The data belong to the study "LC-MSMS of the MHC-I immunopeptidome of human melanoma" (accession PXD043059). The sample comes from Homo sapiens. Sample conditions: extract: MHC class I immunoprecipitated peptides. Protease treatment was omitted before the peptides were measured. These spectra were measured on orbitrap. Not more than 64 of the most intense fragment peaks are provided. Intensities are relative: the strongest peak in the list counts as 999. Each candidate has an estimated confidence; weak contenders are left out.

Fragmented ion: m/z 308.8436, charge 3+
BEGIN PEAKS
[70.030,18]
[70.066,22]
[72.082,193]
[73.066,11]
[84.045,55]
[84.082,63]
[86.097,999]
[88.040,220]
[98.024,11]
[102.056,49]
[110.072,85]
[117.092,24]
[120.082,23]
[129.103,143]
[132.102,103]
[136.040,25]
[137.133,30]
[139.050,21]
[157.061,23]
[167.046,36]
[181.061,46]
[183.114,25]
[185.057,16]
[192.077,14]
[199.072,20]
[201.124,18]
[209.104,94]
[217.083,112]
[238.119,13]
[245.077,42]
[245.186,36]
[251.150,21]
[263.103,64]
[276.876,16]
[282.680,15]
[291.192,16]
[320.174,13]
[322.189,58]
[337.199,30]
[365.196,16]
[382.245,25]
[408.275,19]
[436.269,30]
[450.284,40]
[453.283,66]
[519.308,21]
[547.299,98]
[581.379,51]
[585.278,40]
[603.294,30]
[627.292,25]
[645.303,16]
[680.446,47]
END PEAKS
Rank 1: DEVKAHLL, probability 99%
Modified residues: none
Chemical formula: C41H69N11O13
Precursor mass error: +1.4 ppm
Cleavages seen: 6 of 7
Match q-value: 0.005
Protein: Serine hydroxymethyltransferase, mitochondrial (SHMT2, P34897)
Position in protein: 242-249
Species: Homo sapiens
Precursor neutral mass: 923.509 Da
Annotation:
y1: 132.102
y2: 245.186
y3: 382.245
y4: 453.283
y5: 581.379
y5²⁺: 291.192
y6: 680.446
b2: 245.077
y5-NH3²⁺: 282.680
a1: 88.040
a2: 217.083
AH internal: 209.104
HL internal: 251.150
AHL internal: 322.189
KAH internal: 337.199
VKAH internal: 436.269
KAHL internal: 450.284
V immonium: 72.082
E-H2O immonium: 84.045
K-NH3 immonium: 84.082
L/I immonium: 86.097
E immonium: 102.056
H immonium: 110.072